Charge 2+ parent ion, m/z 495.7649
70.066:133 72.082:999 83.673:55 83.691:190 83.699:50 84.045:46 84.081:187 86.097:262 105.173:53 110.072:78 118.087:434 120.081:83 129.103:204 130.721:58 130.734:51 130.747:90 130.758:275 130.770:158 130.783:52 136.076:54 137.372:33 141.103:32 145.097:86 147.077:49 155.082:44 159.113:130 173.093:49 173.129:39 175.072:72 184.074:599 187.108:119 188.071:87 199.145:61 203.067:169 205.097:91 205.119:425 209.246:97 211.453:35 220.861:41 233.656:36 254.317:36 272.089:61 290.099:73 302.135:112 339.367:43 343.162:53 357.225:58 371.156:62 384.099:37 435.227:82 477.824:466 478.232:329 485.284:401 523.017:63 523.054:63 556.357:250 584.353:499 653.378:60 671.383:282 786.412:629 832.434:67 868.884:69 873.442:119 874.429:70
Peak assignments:
imm V 72.082
imm Q-NH3 84.045
imm L/I 86.097
y1 118.087
internal SD-CO 175.072
y2-H2O 187.108
internal SD 203.067
y2 205.119
internal SDS-H2O 272.089
internal SDS 290.099
y3-H2O 302.135
b3 357.225
b4 485.284
a5 556.357
b5 584.353
b6-H2O 653.378
b6 671.383
b7 786.412
b8 873.442
Candidate: RLSQVSDSV
Confidence in the match: 99%
Not ruled out: none
Mods: none; Calculated mass: 989.5142 Da; Error: +1.1 ppm; Matched intensity: 52%; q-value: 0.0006; Source protein: Pre-mRNA-processing factor 6 (PRPF6, O94906); Species: Homo sapiens

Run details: Sampled organism(s): Homo sapiens. Conditions of this sample: material: leukemic blasts; clinical group: acute myeloid leukemia; extract: MHC class I peptides. No enzymatic digestion preceded the measurement of these peptides. Instrument = Q Exactive HF.